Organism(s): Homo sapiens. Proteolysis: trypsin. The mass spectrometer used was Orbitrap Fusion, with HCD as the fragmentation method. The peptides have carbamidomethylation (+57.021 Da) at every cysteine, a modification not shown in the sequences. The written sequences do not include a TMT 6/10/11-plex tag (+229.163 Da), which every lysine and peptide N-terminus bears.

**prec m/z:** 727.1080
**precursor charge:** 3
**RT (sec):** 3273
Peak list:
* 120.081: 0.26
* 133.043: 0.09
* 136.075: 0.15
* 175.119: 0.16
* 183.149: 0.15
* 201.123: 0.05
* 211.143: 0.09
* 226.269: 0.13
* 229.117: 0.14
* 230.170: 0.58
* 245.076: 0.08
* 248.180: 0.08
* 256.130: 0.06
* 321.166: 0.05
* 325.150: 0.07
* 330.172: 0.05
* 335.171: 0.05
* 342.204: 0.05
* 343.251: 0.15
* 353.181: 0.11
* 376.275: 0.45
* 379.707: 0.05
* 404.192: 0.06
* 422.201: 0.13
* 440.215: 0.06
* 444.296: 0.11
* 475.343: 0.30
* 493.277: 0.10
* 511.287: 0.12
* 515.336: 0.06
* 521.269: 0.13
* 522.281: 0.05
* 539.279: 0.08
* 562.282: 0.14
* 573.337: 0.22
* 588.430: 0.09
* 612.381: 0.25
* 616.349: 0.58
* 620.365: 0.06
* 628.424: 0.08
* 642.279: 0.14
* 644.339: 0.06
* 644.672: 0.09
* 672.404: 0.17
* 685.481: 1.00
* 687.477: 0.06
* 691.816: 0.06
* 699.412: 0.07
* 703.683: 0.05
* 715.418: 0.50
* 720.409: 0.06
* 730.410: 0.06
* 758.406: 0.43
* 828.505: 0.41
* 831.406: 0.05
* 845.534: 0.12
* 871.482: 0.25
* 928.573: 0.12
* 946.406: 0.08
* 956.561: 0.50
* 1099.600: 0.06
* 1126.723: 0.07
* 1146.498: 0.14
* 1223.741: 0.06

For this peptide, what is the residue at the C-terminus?
Lysine, symbol K.

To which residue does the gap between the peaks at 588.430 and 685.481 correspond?
For a gap of 97.051, the match is proline (P), with residue mass 97.053.

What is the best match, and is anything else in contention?
1. LTGDVLQPPGTSVPIVK | 99%

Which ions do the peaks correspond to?
685.481 is y4+, 616.349 is b4+, 230.170 is intact tag, 715.418 is b5+, 956.561 is b7+, 376.275 is y1+, 828.505 is b6+, 475.343 is y2+, 612.381 is y10++, 183.149 is int(PI-CO), 343.251 is b1+, 444.296 is b2+, 353.181 is int(PPGT), 211.143 is int(PI), 588.430 is y3+, 539.279 is int(PPGTSV), 1223.741 is y10+, 440.215 is int(PPGTS), 515.336 is y8++, 256.130 is int(PGT)

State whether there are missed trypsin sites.
The peptide contains none.

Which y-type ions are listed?
y1, y2, y3, y4, y8 and y10.